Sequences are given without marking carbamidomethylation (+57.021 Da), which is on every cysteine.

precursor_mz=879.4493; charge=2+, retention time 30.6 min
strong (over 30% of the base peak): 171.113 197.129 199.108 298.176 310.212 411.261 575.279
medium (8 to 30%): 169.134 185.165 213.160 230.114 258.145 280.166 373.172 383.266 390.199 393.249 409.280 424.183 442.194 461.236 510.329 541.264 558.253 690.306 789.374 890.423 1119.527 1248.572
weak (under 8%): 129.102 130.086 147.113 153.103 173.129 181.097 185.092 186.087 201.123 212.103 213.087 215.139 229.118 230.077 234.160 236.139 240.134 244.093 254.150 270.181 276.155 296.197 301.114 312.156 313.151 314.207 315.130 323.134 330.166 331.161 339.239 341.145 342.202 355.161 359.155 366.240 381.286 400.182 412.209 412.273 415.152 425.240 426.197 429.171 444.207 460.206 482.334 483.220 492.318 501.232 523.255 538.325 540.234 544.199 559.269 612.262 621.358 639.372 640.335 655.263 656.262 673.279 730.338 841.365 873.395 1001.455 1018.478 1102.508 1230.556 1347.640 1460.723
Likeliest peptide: TPVLVETQTVDNANEK (very high, 99%)
Elemental formula: C74H124N20O29; Precursor error: -0.1 ppm; Bonds covered: 14 of 15; Neutral mass: 1756.884 Da
Matched peaks: [(129.102, "y1-H2O"), (130.086, "y1-NH3"), (147.113, "y1"), (169.134, "int. PV-CO"), (171.113, "a2"), (173.129, "int. TV-CO"), (181.097, "b2-H2O"), (185.165, "int. VL-CO"), (186.087, "int. NA"), (197.129, "int. PV"), (199.108, "b2"), (201.123, "int. TV"), (212.103, "int. TQ-H2O"), (213.160, "int. VL"), (229.118, "int. VE"), (230.077, "int. DN"), (230.114, "int. TQ"), (244.093, "int. NE"), (258.145, "y2-H2O"), (270.181, "a3"), (276.155, "y2"), (280.166, "b3-H2O"), (298.176, "b3"), (301.114, "int. DNA"), (310.212, "int. PVL"), (312.156, "int. VET-H2O"), (313.151, "int. TQT-H2O"), (315.130, "int. ANE"), (330.166, "int. VET"), (331.161, "int. TQT"), (341.145, "int. ETQ-H2O"), (342.202, "int. LVE"), (359.155, "int. ETQ"), (373.172, "y3-NH3"), (383.266, "a4"), (390.199, "y3"), (393.249, "b4-H2O"), (400.182, "int. VDNA"), (409.280, "int. PVLV"), (411.261, "b4"), (429.171, "int. NANE"), (444.207, "y4-NH3"), (460.206, "int. ETQT"), (461.236, "y4"), (482.334, "a5"), (492.318, "b5-H2O"), (501.232, "y9-NH3^2+"), (510.329, "b5"), (538.325, "int. PVLVE"), (558.253, "y5-NH3"), (575.279, "y5"), (621.358, "b6-H2O"), (639.372, "b6"), (673.279, "y6-NH3"), (690.306, "y6"), (789.374, "y7"), (873.395, "y8-NH3"), (890.423, "y8"), (1001.455, "y9-NH3"), (1018.478, "y9"), (1102.508, "y10-NH3"), (1119.527, "y10"), (1230.556, "y11-H2O"), (1248.572, "y11"), (1347.640, "y12"), (1460.723, "y13")]

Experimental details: Experimental condition: run type: standard. MS/MS fragmentation: HCD. Material: synthetic peptides.